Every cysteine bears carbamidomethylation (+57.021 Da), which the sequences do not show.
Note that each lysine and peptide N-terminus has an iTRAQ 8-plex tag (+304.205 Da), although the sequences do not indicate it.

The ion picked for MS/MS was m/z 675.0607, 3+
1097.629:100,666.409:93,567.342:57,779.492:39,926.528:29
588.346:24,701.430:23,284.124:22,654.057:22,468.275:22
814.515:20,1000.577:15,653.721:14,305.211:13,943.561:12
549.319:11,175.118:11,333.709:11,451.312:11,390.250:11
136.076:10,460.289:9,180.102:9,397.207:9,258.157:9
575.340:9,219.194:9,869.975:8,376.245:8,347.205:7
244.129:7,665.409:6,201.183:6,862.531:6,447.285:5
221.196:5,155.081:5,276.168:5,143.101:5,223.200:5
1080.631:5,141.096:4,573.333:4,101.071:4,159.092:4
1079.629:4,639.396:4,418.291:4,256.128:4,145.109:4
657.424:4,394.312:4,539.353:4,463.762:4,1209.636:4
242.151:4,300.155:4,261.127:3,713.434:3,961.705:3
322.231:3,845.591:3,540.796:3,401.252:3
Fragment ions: 175.118 [y1 +R] | 276.168 [y2 +T] | 347.205 [y3 +A] | 460.289 [y4 +I] | 588.346 [y5 +Q] | 701.430 [y6 +L] | 814.515 [y7 +L] | 943.561 [y8 +E] | 1000.577 [y9 +G] | 1097.629 [y10 +P] | 549.319 [y10²⁺] | 468.275 [b1 +Y] | 567.342 [b2 +V] | 666.409 [b3 +V] | 779.492 [b4 +L] | 926.528 [b5 +M(ox)] | 1209.636 [b8 +PGE] | 258.157 [y2-H2O] | 463.762 [y8-NH3²⁺] | 1079.629 [y10-H2O] | 540.796 [y10-NH3²⁺] | 862.531 [b5-CH4SO] | 539.353 [a2] | 653.721 [parent-CH4SO³⁺] | 155.081 [int. PG] | 242.151 [int. LQ] | 261.127 [int. LM(ox)] | 284.124 [int. PGE] | 300.155 [int. GEL] | 397.207 [int. PGEL] | 101.071 [imm. Q] | 136.076 [imm. Y] | 305.211 [intact tag] | 654.057 [parent-CH4SO³⁺+i] | 1080.631 [y10-H2O+i]
Call: YVVLM(ox)PGELLQIATR
ID confidence: near certain
Alternatives: n/a
Modifications: oxidation on M5
Monoisotopic mass: 2022.1490 Da
Bonds covered: 14 of 14
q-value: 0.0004
Source protein: Uncharacterized protein (PHATRDRAFT_50451, B7GE59)
Protein positions: 602-616
Observed mass: 2022.160 Da
Order taken from the database: none

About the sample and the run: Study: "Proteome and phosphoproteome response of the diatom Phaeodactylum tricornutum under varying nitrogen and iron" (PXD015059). The specimen is from Phaeodactylum tricornutum. Sample details: material: cells. The protein sample was treated with trypsin for digestion. The instrument used was LTQ Orbitrap Velos.